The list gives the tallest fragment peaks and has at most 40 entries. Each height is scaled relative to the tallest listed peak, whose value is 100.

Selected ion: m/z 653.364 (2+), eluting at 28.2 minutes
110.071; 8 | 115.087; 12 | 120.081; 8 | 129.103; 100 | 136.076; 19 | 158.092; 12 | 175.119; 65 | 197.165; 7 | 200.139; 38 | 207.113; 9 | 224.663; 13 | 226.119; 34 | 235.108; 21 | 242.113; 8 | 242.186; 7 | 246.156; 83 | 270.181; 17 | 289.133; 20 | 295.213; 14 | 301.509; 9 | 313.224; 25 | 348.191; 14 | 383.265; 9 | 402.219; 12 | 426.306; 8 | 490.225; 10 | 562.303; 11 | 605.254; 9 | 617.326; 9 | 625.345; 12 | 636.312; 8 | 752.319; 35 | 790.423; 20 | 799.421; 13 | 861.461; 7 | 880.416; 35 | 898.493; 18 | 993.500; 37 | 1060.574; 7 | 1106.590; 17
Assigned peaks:
- 175.119: y1 +R
- 246.156: y2 +A
- 490.225: y4 +ED
- 605.254: y5 +D
- 752.319: y6 +F
- 880.416: y7 +K
- 993.500: y8 +L
- 1106.590: y9 +I
- 200.139: b2 +AK
- 313.224: b3 +I
- 426.306: b4 +L
- 1060.574: b9
- 158.092: y1-17
- 295.213: b3-18
- 242.186: KI internal
- 120.081: imm. F
Best hit: AKILKFDEDAR
Estimated probability: 99%
Other contenders: nothing close
Mods: none
Formula: C58H96N16O18
Intensity explained: 50%
Backbone bonds with an ion: 8 of 10
Protein: Chaperonin GroEL (groL, A0ABY6IDB0)
Protein's organism: Streptomyces peucetius
Observed mass: 1304.713 Da

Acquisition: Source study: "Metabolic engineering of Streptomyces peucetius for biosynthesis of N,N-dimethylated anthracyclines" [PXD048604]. The sample was taken from Streptomyces peucetius subsp. caesius. Protein digestion was performed with trypsin. MS2 spectra: HCD, acquired on Q Exactive HF.